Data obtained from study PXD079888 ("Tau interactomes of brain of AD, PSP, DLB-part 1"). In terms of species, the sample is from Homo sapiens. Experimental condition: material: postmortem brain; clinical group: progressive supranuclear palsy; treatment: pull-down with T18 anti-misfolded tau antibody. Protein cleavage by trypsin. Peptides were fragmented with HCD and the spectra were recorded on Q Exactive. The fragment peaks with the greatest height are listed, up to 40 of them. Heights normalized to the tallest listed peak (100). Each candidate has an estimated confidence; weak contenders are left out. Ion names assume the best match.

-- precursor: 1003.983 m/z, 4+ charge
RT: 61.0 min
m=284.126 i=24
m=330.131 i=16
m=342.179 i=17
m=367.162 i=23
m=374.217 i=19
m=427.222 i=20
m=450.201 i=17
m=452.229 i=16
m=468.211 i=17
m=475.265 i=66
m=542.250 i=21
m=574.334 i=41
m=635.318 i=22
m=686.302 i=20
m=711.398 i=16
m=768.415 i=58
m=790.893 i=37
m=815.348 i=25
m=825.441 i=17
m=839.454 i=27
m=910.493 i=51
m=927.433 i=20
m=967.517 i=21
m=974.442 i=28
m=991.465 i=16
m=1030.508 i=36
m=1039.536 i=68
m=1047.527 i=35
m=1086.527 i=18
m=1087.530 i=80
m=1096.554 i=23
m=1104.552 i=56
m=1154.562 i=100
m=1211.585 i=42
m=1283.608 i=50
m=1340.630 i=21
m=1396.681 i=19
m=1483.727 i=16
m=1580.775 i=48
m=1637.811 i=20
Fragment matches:
| m/z | ion |
|---|---|
| 284.126 | PEG internal |
| 330.131 | AEE internal |
| 342.179 | b4 |
| 374.217 | y3 |
| 427.222 | PSLE internal |
| 452.229 | b5-H2O |
| 475.265 | y4 |
| 542.250 | PSLED internal |
| 574.334 | y5 |
| 635.318 | PH[Carbamidomethyl]TEI internal |
| 711.398 | y6 |
| 768.415 | y7 |
| 790.893 | y15++ |
| 839.454 | y8 |
| 910.493 | y9 |
| 927.433 | y18++ |
| 974.442 | b9-NH3 |
| 991.465 | b9 |
| 1039.536 | y10 |
| 1087.530 | b10-NH3 |
| 1104.552 | b10 |
| 1154.562 | y11 |
| 1283.608 | y12 |
| 1396.681 | y13 |
| 1483.727 | y14 |
| 1580.775 | y15 |
Top candidate: QAAAQPH[Carbamidomethyl]TEIPEGTTAEEAGIGDTPSLEDEAAGHVTQAR - 25%; or QAAAQPHTE[Carbamidomethyl]IPEGTTAEEAGIGDTPSLEDEAAGHVTQAR - 10%; or anything else - 65%
Same sequence; the site is what is uncertain.